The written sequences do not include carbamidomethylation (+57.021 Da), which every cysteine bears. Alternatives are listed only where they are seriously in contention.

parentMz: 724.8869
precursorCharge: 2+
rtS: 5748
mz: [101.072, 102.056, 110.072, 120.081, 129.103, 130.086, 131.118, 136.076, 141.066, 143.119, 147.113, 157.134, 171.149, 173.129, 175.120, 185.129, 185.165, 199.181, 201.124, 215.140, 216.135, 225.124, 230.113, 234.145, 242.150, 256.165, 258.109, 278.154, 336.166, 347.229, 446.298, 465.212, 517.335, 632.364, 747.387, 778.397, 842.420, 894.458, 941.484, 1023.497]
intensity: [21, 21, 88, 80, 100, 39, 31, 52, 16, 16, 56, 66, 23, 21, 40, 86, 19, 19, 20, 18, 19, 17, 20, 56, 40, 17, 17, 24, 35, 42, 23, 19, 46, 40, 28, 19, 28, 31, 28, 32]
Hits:
- ALLQEFDN[Deamidated]AVLSK (secure)
Modifications: deamidation on N8
Chemical formula: C65H105N15O22
Monoisotopic mass: 1447.7559 Da
Intensity explained: 64%
Taxon: Homo sapiens
Neutral mass: 1447.759 Da
Order not fixed by the main ion series: A1-L2, L3-Q4
Peak assignments:
y1-H2O	129.103
b2	185.129
F immonium	120.081
a2	157.134
y1	147.113
y2	234.145
y5	517.335
y3	347.229
int(LQ)	242.150
y6	632.364
y1-NH3	130.086
y9	1023.497
y8	894.458
y7	747.387
y4	446.298
Q immonium	101.072
E immonium	102.056
int(LS-CO)	173.129
int(QE-CO)	230.113
int(LS)	201.124
y2-H2O	216.135
int(QE)	258.109

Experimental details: The sample was obtained from Homo sapiens. Sample conditions: material: purified centrosomes; extract: centrosome fraction; method: nanoLC-MS/MS, Q Exactive. The digesting enzyme was trypsin. Fragmentation = HCD.